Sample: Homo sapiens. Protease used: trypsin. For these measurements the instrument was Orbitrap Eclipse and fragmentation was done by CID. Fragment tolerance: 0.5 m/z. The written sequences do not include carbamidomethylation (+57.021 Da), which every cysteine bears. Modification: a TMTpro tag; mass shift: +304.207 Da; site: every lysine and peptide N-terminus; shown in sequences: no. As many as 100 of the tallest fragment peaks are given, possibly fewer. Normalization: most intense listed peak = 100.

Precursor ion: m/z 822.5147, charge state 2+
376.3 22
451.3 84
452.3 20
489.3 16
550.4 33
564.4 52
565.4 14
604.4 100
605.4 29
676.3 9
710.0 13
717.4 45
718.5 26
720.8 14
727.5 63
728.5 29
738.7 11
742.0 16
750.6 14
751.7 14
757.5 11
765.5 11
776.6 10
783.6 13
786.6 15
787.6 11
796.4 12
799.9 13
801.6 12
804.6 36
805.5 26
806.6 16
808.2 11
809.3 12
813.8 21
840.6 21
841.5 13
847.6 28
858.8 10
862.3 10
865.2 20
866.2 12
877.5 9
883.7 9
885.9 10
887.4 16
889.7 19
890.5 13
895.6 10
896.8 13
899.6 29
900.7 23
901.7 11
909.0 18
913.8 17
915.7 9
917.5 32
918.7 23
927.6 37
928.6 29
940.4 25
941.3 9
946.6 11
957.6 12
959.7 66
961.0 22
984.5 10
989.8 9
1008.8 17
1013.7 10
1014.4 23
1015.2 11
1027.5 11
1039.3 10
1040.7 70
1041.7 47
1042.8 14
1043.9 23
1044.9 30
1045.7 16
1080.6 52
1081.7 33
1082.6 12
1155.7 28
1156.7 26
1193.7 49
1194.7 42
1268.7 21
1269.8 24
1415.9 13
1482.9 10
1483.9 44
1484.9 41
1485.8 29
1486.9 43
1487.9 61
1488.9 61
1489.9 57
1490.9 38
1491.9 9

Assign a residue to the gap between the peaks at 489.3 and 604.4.
The gap amounts to 115.1; the matching residue is aspartate (D) at residue mass 115.0.

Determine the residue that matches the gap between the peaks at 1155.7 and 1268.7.
The spacing comes out at 113.0. That corresponds to leucine or isoleucine (L/I), residue mass 113.1.

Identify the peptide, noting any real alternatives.
ALDLSLYLK - very strong

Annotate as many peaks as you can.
{"604.4": "b3", "451.3": "y1", "1040.7": "y6", "727.5": "y3", "1080.6": "b7", "564.4": "y2", "1193.7": "b8", "1041.7": "y6 M+1", "717.4": "b4", "1194.7": "b8 M+1", "927.6": "y5", "804.6": "b5", "1081.7": "b7 M+1", "917.5": "b6", "899.6": "b6-H2O", "605.4": "b3 M+1", "728.5": "y3 M+1", "1155.7": "y7", "1156.7": "y7 M+1", "718.5": "b4 M+1", "918.7": "b6 M+1", "376.3": "b1", "840.6": "y4", "813.8": "precursor-H2O(2+)", "1268.7": "y8", "452.3": "y1 M+1", "489.3": "b2", "565.4": "y2 M+1", "841.5": "y4 M+1"}

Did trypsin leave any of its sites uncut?
The peptide contains none.